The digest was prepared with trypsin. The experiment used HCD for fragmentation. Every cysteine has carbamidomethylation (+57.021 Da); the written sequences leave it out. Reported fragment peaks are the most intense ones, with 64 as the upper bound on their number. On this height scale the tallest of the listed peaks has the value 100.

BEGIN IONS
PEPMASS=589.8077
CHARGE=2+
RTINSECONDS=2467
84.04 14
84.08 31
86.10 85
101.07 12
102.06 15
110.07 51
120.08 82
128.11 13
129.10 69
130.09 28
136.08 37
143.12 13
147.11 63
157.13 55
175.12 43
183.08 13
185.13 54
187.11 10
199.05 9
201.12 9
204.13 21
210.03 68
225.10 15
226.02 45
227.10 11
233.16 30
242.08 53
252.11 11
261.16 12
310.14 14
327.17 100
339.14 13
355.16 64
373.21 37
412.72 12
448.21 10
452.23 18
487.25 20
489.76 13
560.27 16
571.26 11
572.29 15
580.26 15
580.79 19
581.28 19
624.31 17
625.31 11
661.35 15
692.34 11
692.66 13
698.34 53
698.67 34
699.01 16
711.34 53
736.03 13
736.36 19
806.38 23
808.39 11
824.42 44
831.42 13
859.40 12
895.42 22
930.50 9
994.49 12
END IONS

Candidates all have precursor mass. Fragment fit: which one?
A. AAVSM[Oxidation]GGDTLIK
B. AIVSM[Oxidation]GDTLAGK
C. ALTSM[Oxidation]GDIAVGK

Answer: B, AIVSM[Oxidation]GDTLAGK. b and y ions matched: 1 for A, 8 for B and 5 for C.

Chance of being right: 0.99
Peak identities: 147.11 -> y1; 204.13 -> y2; 661.35 -> y7; 808.39 -> y8; 895.42 -> y9; 448.21 -> y9²⁺; 994.49 -> y10; 185.13 -> b2; 129.10 -> y1-H2O; 130.09 -> y1-NH3; 187.11 -> y2-NH3; 831.42 -> y9-CH4SO; 157.13 -> a2; 84.08 -> K-NH3 immonium; 86.10 -> L/I immonium